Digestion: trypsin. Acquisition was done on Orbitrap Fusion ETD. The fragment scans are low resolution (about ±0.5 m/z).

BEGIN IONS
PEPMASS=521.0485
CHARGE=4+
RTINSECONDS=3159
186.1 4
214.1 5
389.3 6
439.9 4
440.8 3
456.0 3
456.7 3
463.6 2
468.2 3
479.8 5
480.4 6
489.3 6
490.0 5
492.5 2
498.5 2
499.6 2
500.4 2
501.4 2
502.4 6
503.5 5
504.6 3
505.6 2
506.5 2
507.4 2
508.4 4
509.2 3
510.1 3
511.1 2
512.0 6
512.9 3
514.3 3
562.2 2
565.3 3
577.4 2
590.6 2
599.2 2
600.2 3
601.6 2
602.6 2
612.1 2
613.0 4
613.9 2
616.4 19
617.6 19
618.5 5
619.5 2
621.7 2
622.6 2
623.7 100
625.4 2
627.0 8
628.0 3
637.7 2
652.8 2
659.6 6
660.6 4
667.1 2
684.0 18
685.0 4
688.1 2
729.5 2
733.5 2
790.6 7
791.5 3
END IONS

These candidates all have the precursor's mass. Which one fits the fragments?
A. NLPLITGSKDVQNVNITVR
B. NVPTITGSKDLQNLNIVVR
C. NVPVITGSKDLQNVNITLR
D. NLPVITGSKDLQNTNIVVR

Answer: C
Matches among the b and y ions: 4 for A, 7 for B, 12 for C and 4 for D.

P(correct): 0.99
Fragment ions:
ion	m/z
b2	214.1
y3	389.3
y4	502.4
y5	616.4
y17-18^3+ or b12-18^2+	617.6
y17^3+	623.7
b12^2+	627.0
b13^2+	684.0